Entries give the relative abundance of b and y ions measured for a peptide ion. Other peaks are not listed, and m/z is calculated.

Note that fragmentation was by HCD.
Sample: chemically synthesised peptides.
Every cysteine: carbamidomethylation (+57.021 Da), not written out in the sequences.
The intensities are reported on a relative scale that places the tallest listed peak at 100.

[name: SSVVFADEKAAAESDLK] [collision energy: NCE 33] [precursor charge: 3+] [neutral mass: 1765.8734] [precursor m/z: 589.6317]
m/z,INTENSITY,Annotation
147.11,31,y1
175.07,28,b2
260.20,54,y2
274.14,28,b3
373.21,8,b4
375.22,3,y3
462.26,14,y4
466.76,7,y9^2
531.28,12,y10^2
588.80,18,b12^2
591.30,13,y5
624.31,39,y12^2
662.34,30,y6
697.84,100,y13^2
733.37,32,y7
747.38,73,y14^2
796.91,22,y15^2
804.41,59,y8
932.50,17,y9
1061.55,12,y10
1176.57,12,y11
1247.61,12,y12

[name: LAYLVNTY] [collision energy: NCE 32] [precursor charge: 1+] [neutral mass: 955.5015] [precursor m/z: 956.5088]
m/z,INTENSITY,Annotation
185.13,9,b2
283.13,7,y2
348.19,100,b3
397.17,3,y3
461.28,27,b4
560.34,6,b5
674.39,1,b6

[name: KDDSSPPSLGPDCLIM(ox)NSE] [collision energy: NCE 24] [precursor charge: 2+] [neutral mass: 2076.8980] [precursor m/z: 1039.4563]
m/z,INTENSITY,Annotation
235.09,4,y2
244.13,4,b2
349.14,18,y3
359.16,6,b3
446.19,9,b4
496.17,55,y4
533.22,100,b5
609.25,15,y5
630.27,12,b6
678.79,2,b13^2
722.34,4,y6
727.33,5,b7
735.33,4,b14^2
791.87,5,b15^2
814.36,18,b8
865.39,11,b16^2
882.37,5,y7
922.41,9,b17^2
927.44,81,b9
965.93,17,b18^2
984.46,21,b10
1094.45,13,y9
1151.47,42,y10
1196.54,5,b12
1264.55,5,y11
1351.59,1,y12
1356.57,1,b13
1448.64,1,y13
1469.66,1,b14

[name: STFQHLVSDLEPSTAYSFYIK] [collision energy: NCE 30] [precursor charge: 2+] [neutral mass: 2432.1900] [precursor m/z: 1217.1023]
m/z,INTENSITY,Annotation
147.11,7,y1
260.20,15,y2
423.26,20,y3
570.33,22,y4
601.27,69,b5
657.36,30,y5
714.36,100,b6
813.43,78,b7
820.42,15,y6
891.46,7,y7
900.46,17,b8
932.44,6,b17^2
985.50,13,y17^2
992.51,7,y8
1015.48,35,b9
1128.57,24,b10
1176.59,83,y10
1257.61,76,b11
1305.64,17,y11
1418.72,17,y12
1533.75,6,y13
1620.78,31,y14
1719.85,7,y15

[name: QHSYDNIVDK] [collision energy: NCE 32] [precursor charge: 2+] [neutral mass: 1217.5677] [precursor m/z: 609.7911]
m/z,INTENSITY,Annotation
147.11,48,y1
262.14,97,y2
266.12,23,b2
353.16,4,b3
361.21,44,y3
474.29,8,y4
545.76,28,y9^2
588.34,23,y5
703.36,22,y6
745.29,9,b6
858.37,6,b7
866.43,25,y7
953.46,100,y8
1072.47,3,b9

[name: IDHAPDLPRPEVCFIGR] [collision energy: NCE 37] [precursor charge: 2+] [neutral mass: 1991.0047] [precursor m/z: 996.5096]
m/z,INTENSITY,Annotation
175.12,37,y1
232.14,7,y2
345.22,8,y3
366.18,78,b3
437.21,34,b4
492.29,8,y4
534.27,5,b5
615.82,13,y10^2
649.29,7,b6
652.32,6,y5
672.37,92,y11^2
751.39,19,y6
778.41,19,y13^2
813.92,9,y14^2
882.45,100,y15^2
977.49,33,y8
1230.64,6,y10
1343.73,5,y11

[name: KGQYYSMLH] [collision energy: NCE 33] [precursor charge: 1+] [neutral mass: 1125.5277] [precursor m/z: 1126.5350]
m/z,INTENSITY,Annotation
156.08,100,y1
186.12,6,b2
269.16,40,y2
314.18,21,b3
400.20,16,y3
477.25,32,b4
487.23,49,y4
640.31,40,b5
650.30,50,y5
727.34,32,b6
813.36,26,y6
858.38,71,b7
941.42,4,y7
971.47,85,b8
998.44,16,y8

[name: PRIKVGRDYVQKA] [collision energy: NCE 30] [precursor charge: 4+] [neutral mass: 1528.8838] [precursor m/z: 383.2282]
m/z,INTENSITY,Annotation
218.15,39,y2
248.17,47,b4^2
254.16,96,b2
297.71,31,b5^2
308.19,39,b8^3
345.86,6,y9^3
346.21,4,y3
362.55,35,b9^3
367.25,12,b3
395.57,35,b10^3
438.25,22,b11^3
445.28,6,y4
461.78,75,b8^2
468.75,49,y8^2
478.28,12,y12^3
495.34,51,b4
518.28,49,y9^2
543.31,94,b9^2
592.85,100,b10^2
608.34,8,y5
656.88,39,b11^2

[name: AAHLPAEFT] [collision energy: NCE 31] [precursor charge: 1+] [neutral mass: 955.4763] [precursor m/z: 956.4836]
m/z,INTENSITY,Annotation
267.13,2,y2
280.14,100,b3
393.22,32,b4
396.18,2,y3
490.28,2,b5
561.31,2,b6
564.27,23,y5
677.35,5,y6
690.36,5,b7
814.41,3,y7
837.43,3,b8

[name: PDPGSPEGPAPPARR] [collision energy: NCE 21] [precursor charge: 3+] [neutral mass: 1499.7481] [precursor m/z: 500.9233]
m/z,INTENSITY,Annotation
213.09,26,b2
411.24,4,y8^2
524.29,4,y10^2
567.80,1,y11^2
596.32,3,y12^2
644.84,100,y13^2
680.29,1,b7
702.35,8,y14^2

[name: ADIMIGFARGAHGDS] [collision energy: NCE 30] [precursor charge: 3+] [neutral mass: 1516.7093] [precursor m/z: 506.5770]
m/z,INTENSITY,Annotation
106.05,12,y1
187.07,22,b2
221.08,1,y2
278.10,1,y3
300.16,26,b3
385.68,2,y8^2
415.16,11,y4
431.20,6,b4
459.21,6,y9^2
487.73,61,y10^2
543.22,3,y6
544.27,100,y11^2
609.79,99,y12^2
666.33,26,y13^2
699.32,2,y7
723.84,12,y14^2
770.35,7,y8
917.42,5,y9
974.44,34,y10
1087.53,10,y11
1218.57,2,y12